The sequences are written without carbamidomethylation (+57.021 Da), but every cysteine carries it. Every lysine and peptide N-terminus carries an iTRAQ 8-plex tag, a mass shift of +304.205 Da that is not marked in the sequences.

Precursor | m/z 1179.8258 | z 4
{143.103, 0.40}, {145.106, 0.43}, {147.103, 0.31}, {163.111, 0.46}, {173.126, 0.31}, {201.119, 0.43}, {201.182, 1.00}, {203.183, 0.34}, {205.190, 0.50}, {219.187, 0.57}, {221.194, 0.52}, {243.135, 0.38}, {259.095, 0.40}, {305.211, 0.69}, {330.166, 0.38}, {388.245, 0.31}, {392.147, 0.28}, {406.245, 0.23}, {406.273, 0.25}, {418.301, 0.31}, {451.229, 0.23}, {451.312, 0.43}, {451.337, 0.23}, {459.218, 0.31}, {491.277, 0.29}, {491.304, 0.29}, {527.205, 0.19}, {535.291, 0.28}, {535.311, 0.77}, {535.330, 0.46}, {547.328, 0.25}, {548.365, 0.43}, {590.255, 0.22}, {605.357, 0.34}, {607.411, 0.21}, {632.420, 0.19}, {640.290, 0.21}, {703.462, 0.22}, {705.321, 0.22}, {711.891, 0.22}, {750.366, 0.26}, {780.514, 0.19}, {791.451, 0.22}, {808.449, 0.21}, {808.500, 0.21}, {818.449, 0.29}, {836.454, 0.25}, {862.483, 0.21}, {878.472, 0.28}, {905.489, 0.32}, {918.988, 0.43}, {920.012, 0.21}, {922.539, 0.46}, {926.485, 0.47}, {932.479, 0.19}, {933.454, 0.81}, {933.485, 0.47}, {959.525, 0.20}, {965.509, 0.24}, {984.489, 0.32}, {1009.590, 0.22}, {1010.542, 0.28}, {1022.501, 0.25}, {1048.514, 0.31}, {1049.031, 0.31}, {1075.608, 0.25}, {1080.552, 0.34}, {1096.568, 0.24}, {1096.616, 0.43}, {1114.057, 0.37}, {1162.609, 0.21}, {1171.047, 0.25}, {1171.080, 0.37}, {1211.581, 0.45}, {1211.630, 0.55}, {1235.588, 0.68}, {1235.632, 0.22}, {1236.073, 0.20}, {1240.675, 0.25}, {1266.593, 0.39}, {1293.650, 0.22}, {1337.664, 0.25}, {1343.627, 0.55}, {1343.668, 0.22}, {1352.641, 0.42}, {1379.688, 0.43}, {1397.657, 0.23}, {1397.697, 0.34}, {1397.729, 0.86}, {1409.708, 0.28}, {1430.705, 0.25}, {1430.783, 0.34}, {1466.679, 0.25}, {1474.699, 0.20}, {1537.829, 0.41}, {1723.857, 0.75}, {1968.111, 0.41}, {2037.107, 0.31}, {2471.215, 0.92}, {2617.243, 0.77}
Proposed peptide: TEPWDGKDGEIMEEDEFSLEELMGEDSSNKDEL (prob. 0.99)
Formula: C180[13C]21H311N46[15N]3O76S2; Precursor error: +15.0 ppm; Matched intensity: 29%; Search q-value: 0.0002; Precursor neutral mass: 4715.274 Da
Assignments: y(7) 1096.568; y(8) 1211.630; y(10) 1397.657; b(2) 535.311; b(4) 818.449; b(5) 933.454; b(7)^2 711.891; b(8) 1537.829; b(10) 1723.857; b(11)^2 918.988; b(12)^2 984.489; b(13)^2 1049.031; b(15)^2 1171.047; b(16)^2 1235.588; b(17) 2617.243; b(18)^2 1352.641; y(2)-H2O 243.135; y(4)-NH3 791.451; y(5)-NH3 905.489; y(10)-H2O 1379.688; b(18)-H2O^2 1343.627; int(SLE) 330.166; int(DEF) 392.147; int(DGK) 605.357

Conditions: The sample derives from Arachis hypogaea. The sample: run type: fraction series; material: shell; extract: high-pH reversed-phase peptide fraction; itraq channels: mixed treatment conditions. Cleaved with trypsin. The instrument used was TripleTOF 5600.